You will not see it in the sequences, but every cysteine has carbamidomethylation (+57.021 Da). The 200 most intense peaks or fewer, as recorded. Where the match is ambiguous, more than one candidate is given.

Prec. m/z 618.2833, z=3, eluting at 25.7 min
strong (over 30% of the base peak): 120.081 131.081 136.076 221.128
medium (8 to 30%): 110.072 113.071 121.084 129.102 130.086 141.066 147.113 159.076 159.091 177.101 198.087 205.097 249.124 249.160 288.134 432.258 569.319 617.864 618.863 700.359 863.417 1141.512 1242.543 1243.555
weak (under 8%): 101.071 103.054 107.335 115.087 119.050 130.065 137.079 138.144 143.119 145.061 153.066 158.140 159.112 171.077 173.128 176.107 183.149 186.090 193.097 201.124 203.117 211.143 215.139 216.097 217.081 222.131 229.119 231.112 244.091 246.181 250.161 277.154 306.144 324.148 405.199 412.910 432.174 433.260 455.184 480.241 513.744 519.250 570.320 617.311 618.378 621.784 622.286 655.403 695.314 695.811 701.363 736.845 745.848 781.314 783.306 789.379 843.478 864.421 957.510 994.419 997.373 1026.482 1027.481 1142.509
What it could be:
- ASGFTFTDYYMHWVK (0.99)
PTMs: none | Intensity explained: 74% | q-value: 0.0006 | Precursor neutral mass: 1851.828 Da | Residues whose order the peaks leave open: A1-S2
Peak annotations:
110.072,Imm-H
120.081,Imm-F
121.084,Imm-F iso1
129.102,y1-H2O
130.086,y1-NH3
131.081,a2
136.076,Imm-Y
137.079,Imm-Y iso1
141.066,b2-H2O
145.061,SG internal
147.113,y1
159.076,b2
159.091,Imm-W
177.101,GF-CO internal
198.087,b3-H2O
205.097,GF internal
216.097,b3
217.081,TD internal
221.128,FT-CO internal
222.131,FT-CO internal iso1
231.112,FT-H2O internal
246.181,y2
249.124,FT internal
288.134,GFT-H2O internal
306.144,GFT internal
324.148,HW internal
432.258,y3
433.260,y3 iso1
455.184,MHW internal
513.744,y7^2
569.319,y4
570.320,y4 iso1
621.784,y9^2
622.286,y9^2 iso1
695.314,y10^2
695.811,y10^2 iso1
700.359,y5
701.363,y5 iso1
736.845,y11-H2O^2
745.848,y11^2
863.417,y6
864.421,y6 iso1
1026.482,y7
1027.481,y7 iso1
1141.512,y8
1142.509,y8 iso1
1242.543,y9
1243.555,y9 iso1

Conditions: Digestion protease: trypsin. Fragmentation was carried out by HCD, with Q Exactive HF as the instrument.